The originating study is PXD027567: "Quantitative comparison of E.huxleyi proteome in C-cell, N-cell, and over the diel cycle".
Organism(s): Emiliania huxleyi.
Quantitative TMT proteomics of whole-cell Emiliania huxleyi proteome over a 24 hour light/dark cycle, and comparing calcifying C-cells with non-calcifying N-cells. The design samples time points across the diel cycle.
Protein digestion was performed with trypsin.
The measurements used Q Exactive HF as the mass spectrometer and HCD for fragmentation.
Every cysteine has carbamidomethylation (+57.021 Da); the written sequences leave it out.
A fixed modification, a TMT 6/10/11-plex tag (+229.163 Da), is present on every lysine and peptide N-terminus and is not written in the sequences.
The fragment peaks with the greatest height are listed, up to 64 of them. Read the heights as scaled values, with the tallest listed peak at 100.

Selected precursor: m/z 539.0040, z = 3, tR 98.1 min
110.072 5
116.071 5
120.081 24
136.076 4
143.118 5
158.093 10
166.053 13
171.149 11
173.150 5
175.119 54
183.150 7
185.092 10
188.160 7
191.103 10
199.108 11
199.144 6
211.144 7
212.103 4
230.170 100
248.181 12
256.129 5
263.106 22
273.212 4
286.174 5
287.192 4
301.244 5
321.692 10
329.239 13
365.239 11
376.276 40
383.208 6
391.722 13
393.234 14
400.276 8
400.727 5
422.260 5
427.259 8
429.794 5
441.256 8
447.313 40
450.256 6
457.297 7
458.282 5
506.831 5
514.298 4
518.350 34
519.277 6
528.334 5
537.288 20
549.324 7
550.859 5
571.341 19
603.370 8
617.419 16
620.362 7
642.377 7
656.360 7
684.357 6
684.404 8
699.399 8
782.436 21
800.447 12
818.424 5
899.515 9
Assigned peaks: 230.170 [tag ion], 301.244 [a1], 329.239 [b1], 376.276 [y1], 447.313 [y2], 457.297 [b2], 518.350 [y3], 571.341 [b3], 617.419 [y4], 642.377 [b4], 699.399 [b5], 782.436 [b6-H2O], 800.447 [b6], 899.515 [b7]
ID: VQNAGTVVVAAK (near certain, 99%)
Mass error: +1.9 ppm
Explained intensity: 43%
Backbone bonds with an ion: 11 of 11
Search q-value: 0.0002
Stretches of unproven order: none